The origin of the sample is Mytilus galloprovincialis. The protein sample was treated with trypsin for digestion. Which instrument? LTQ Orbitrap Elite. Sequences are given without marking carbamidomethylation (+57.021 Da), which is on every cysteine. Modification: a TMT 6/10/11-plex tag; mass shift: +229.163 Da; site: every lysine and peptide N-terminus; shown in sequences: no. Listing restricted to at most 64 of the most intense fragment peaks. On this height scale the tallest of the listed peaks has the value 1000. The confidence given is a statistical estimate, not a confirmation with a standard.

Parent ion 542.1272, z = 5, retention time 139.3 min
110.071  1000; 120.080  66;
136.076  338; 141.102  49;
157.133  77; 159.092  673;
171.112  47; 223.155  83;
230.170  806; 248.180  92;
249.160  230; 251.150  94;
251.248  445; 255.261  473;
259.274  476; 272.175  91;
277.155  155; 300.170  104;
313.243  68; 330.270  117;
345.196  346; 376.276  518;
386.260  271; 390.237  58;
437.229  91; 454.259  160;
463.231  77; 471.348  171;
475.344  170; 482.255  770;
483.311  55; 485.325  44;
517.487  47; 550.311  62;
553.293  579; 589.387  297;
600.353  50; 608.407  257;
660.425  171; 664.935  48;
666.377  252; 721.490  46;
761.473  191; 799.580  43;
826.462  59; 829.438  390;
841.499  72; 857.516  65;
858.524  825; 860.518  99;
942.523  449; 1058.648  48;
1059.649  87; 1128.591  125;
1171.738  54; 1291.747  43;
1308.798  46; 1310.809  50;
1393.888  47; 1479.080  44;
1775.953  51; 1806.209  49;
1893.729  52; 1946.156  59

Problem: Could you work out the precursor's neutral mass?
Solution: 2705.600 Da, where the mass equals 5 times (m/z − 1.00728).

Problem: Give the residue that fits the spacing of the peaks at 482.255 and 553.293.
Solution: Delta = 71.038; match: alanine (A) (residue mass 71.037).

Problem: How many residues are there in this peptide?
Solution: It has 17 residues.

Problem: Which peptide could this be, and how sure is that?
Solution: DHALYLWIHLKPTANVK, probability 99%

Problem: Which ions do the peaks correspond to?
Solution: 110.071 = imm H, 136.076 = imm Y, 159.092 = imm W, 223.155 = internal IH-CO, 230.170 = whole tag, 249.160 = internal LY-CO, 251.150 = internal IH, 272.175 = internal LW-CO, 277.155 = internal LY, 300.170 = internal LW, 345.196 = b1+, 376.276 = y1+, 390.237 = internal LYL, 437.229 = internal WIH, 454.259 = a2+, 463.231 = internal YLW, 471.348 = internal LK, 475.344 = y2+, 482.255 = b2+, 550.311 = internal LWIH, 553.293 = b3+, 589.387 = y3+, 608.407 = internal HLK, 660.425 = y4+, 664.935 = y8++, 666.377 = b4+, 721.490 = internal IHLK, 761.473 = y5+, 829.438 = b5+, 841.499 = y6-NH3+, 858.524 = y6+, 942.523 = b6+, 1946.156 = b12+